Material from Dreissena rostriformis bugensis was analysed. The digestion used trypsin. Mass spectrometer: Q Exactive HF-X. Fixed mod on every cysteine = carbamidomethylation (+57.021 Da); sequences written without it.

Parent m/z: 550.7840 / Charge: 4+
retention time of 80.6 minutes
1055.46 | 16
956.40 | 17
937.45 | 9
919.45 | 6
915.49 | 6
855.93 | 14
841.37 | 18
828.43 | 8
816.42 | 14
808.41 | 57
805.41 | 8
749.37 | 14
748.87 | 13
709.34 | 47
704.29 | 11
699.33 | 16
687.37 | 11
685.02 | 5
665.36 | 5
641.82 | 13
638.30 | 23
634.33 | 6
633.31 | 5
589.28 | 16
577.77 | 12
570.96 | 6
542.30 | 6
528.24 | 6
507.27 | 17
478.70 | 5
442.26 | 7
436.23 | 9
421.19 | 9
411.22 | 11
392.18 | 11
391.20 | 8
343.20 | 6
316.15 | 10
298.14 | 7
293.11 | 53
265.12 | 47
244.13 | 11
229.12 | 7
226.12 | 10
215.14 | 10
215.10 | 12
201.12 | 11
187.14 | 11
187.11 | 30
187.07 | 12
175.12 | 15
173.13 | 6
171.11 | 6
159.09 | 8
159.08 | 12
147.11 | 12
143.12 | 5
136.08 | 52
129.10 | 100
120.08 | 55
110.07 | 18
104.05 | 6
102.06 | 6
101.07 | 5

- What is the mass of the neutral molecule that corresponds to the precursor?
  Neutral mass: 2199.107 Da; formula: (m/z − 1.00728) × 4.

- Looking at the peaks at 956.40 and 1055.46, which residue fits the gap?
  A difference of 99.06 is observed; it matches valine (V), residue mass 99.07.

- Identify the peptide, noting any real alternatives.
  FKDVTLVDKVVDHDNNWR (0.99)

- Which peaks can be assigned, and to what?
  175.12 is y1, 589.28 is y4, 841.37 is y6, 421.19 is y6(2+), 956.40 is y7, 478.70 is y7(2+), 1055.46 is y8, 528.24 is y8(2+), 577.77 is y9(2+), 641.82 is y10(2+), 699.33 is y11(2+), 748.87 is y12(2+), 805.41 is y13(2+), 855.93 is y14(2+), 570.96 is y14(3+), 685.02 is y17(3+), 391.20 is b3, 633.31 is y10-17(2+), 687.37 is b6-17, 298.14 is DVT-18 internal, 316.15 is DVT internal, 343.20 is KDV internal, 442.26 is VDKV internal, 110.07 is Imm-H, 120.08 is Imm-F, 159.09 is Imm-W, 749.37 is y12(2+) 13C